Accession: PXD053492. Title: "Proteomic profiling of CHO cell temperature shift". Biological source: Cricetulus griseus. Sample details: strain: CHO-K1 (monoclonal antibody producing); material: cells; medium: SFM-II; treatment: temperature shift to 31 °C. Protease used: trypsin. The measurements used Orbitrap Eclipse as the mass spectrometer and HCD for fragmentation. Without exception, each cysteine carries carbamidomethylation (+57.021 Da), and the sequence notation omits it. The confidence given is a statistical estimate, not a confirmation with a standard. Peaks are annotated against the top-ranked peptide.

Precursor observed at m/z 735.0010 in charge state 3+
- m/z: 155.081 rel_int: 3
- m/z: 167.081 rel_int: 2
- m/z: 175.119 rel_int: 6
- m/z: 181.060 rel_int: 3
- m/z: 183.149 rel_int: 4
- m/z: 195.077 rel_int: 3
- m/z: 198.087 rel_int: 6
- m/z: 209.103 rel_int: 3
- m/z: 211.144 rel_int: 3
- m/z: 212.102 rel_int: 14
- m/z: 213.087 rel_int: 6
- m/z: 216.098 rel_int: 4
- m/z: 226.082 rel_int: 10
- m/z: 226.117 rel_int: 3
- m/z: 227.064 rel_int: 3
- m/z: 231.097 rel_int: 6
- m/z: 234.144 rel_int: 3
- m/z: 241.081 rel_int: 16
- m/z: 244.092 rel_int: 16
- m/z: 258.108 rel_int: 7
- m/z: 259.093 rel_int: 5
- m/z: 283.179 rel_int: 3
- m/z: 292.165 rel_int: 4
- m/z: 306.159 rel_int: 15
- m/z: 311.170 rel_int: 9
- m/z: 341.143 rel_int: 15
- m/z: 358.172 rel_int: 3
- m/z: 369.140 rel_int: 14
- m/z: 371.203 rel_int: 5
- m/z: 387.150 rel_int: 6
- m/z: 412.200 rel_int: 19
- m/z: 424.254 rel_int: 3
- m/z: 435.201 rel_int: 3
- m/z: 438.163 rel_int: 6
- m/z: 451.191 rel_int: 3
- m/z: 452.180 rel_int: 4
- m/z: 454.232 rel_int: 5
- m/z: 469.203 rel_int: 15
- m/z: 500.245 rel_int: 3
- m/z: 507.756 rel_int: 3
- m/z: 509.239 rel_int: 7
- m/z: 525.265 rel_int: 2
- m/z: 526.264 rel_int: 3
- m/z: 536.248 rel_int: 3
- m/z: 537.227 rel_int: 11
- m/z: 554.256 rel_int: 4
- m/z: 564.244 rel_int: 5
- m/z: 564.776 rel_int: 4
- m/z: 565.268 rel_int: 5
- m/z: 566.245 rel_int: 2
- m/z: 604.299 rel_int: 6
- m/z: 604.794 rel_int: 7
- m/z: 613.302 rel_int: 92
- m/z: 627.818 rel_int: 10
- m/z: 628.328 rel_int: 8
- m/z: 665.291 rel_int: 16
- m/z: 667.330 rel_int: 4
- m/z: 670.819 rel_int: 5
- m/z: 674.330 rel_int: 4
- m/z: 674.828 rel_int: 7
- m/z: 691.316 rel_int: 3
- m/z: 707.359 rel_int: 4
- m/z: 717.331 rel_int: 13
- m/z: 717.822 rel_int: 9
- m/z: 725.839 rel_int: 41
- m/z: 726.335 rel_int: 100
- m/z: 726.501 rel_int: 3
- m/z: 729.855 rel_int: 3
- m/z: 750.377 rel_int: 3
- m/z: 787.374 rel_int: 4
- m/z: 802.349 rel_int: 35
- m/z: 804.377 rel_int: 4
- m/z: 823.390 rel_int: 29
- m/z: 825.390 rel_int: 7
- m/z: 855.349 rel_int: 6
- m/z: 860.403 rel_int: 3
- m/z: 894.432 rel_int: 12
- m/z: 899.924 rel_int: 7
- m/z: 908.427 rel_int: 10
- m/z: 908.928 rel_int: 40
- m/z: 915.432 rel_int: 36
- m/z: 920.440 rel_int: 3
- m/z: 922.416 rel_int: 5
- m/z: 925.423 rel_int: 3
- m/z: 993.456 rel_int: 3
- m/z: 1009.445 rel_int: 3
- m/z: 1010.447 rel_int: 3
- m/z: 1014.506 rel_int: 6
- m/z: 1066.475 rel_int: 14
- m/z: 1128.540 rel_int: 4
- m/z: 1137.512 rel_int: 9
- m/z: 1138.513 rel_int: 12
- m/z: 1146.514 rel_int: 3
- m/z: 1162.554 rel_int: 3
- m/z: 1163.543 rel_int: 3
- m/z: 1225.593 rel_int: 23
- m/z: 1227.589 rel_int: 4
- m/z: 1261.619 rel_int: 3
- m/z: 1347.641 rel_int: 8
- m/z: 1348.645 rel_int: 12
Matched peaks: y6 at 726.34; y18++ M+1 at 908.93; y7 at 823.39; y7++ at 412.20; internal-GAD at 244.09; b2-H2O at 241.08; internal-PGADQ at 469.20; internal-DQP at 341.14; b3-H2O at 369.14; y10 at 1066.48; y8 at 894.43; y13 M+1 at 1348.65; y11 M+1 at 1138.51; y18++ at 908.43; y11 at 1137.51; y13 at 1347.64; y13++ M+1 at 674.83; y18-NH3++ at 899.92; a2 at 231.10; b8 at 855.35; b3 at 387.15; b2 at 259.09; y3 at 371.20; y13++ at 674.33; y4 at 500.25; y2 at 234.14; internal-PGA at 226.12; y9 M+1 at 1010.45; internal-PLAGDA M+1 at 526.26; y9 at 1009.45; internal-PLAGDA at 525.27
Suggested sequence: EEQPGADQPLAGDAPPEEHSK picked at isotope +1
Chance of being right: 90%
Molecular formula: C92H140N26O37; Calculated mass: 2200.9873 Da; Neutral mass: 2201.981 Da (M+1 peak)